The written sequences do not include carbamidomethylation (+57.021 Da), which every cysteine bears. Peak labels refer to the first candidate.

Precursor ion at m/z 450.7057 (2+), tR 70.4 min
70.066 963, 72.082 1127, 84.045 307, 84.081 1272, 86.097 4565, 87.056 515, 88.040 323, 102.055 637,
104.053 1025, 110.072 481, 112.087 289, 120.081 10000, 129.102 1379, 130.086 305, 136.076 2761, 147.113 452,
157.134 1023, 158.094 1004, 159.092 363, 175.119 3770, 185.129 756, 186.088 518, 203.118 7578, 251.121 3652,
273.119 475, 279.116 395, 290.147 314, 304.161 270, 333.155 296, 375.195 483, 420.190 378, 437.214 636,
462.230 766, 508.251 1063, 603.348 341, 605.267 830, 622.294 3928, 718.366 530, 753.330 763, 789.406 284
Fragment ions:
N immonium	87.056
D immonium	88.040
M immonium	104.053
R-NH3 immonium	112.087
F immonium	120.081
y1-NH3	158.094
y1	175.119
int(NA)	186.088
a2	251.121
y2-NH3	273.119
b2	279.116
y2	290.147
int(NAF)	333.155
y3-NH3	420.190
y3	437.214
y4	508.251
y5-NH3	605.267
y5	622.294
y6	753.330
Candidate peptides:
* FMNAFDR, probability 99%
Modifications: none; Matched intensity: 53%; Bond coverage: 6 of 6; Precursor neutral mass: 899.397 Da

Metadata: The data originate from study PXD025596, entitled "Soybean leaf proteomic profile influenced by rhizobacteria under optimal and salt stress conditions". Organism: Glycine max. Conditions of this sample: material: leaf; setting: growth chamber, vermiculite; time: 28 days after planting. Proteins were digested with trypsin. Note that the instrument was Q Exactive HF.